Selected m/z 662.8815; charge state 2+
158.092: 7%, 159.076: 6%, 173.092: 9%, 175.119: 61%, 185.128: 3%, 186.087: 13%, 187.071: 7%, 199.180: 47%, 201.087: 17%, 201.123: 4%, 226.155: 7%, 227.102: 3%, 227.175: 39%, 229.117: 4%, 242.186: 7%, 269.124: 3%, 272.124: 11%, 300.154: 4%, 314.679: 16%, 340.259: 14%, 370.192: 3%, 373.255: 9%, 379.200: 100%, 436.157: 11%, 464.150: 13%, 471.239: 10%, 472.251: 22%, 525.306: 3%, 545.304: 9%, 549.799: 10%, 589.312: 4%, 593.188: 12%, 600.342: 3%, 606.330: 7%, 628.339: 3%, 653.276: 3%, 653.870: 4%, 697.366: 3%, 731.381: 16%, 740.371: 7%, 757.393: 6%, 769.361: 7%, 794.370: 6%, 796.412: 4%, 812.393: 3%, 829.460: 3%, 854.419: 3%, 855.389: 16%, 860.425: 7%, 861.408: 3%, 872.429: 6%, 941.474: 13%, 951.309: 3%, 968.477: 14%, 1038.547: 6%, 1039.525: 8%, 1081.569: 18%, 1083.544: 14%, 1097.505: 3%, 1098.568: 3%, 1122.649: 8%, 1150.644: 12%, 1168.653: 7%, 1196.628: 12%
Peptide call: IILIDERPAER 99%
Formula: C58H101N17O18; Calculated mass: 1323.7510 Da; Precursor mass error: -2.0 ppm; Explained intensity: 62%; Cleavages seen: 7 of 10; Protein: DNA gyrase subunit B (gyrB, Q5LWU8); Position in protein: 209-219; Residues the ladder does not order: P8-E10
Annotated peaks:
* 158.092 = y(1)-NH3
* 173.092 = int AE-CO
* 175.119 = y(1)
* 199.180 = a(2)
* 201.087 = int AE
* 201.123 = int ID-CO
* 227.175 = b(2)
* 229.117 = int ID
* 314.679 = y(5)++
* 340.259 = b(3)
* 370.192 = y(6)-H2O++
* 379.200 = y(6)++
* 472.251 = y(4)
* 549.799 = y(9)++
* 653.870 = prec-H2O++
* 740.371 = y(6)-NH3
* 757.393 = y(6)
* 855.389 = y(7)-NH3
* 872.429 = y(7)
* 968.477 = y(8)-NH3
* 1081.569 = y(9)-NH3
* 1122.649 = a(10)
* 1150.644 = b(10)

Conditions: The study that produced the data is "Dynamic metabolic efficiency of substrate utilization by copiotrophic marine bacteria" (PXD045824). The study's record names Alteromonas macleodii and Ruegeria pomeroyi DSS-3. Recorded for this sample: strain: DSS-3; material: cells; medium: acetate. Digested with trypsin. What were the spectra measured on? Orbitrap Fusion.